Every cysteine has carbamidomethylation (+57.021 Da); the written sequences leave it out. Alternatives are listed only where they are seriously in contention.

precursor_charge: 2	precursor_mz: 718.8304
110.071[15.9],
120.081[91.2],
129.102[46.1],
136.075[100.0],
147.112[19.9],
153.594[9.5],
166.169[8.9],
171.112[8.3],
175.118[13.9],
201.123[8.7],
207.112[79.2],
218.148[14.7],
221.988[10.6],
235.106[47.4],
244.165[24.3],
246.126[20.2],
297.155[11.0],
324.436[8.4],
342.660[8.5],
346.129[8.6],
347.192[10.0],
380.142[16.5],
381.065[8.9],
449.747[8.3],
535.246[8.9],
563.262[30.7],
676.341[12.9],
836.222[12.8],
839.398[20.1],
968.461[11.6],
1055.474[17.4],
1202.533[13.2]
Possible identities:
* YAFSEYISEEAK	0.99
Mods: none
Matched intensity: 74%
Cleavages seen: 9 of 11
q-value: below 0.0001
Observed mass: 1435.646 Da
Annotation:
110.071[15.9] <unassigned>,
120.081[91.2] <F immonium>,
129.102[46.1] <y1-18>,
136.075[100.0] <Y immonium>,
147.112[19.9] <y1>,
153.594[9.5] <unassigned>,
166.169[8.9] <unassigned>,
171.112[8.3] <unassigned>,
175.118[13.9] <unassigned>,
201.123[8.7] <y2-17>,
207.112[79.2] <a2>,
218.148[14.7] <y2>,
221.988[10.6] <unassigned>,
235.106[47.4] <b2>,
244.165[24.3] <unassigned>,
246.126[20.2] <unassigned>,
297.155[11.0] <unassigned>,
324.436[8.4] <unassigned>,
342.660[8.5] <unassigned>,
346.129[8.6] <unassigned>,
347.192[10.0] <y3>,
380.142[16.5] <int(SEY)>,
381.065[8.9] <unassigned>,
449.747[8.3] <unassigned>,
535.246[8.9] <unassigned>,
563.262[30.7] <y5>,
676.341[12.9] <y6>,
836.222[12.8] <unassigned>,
839.398[20.1] <y7>,
968.461[11.6] <y8>,
1055.474[17.4] <y9>,
1202.533[13.2] <y10>

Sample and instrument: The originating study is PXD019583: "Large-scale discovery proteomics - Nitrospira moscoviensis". The sample analysed here came from Nitrospira moscoviensis. Conditions of this sample: run type: fraction series; strain: M-1; genome: NZ_CP011801.1; material: cells; medium: NOB mineral salts medium with nitrite; setting: membrane bioreactor, steady state; extract: soluble protein fraction, high pH reversed-phase fractionated; fraction: high pH fraction 8. The protein sample was treated with trypsin for digestion. Acquisition instrument: Q Exactive.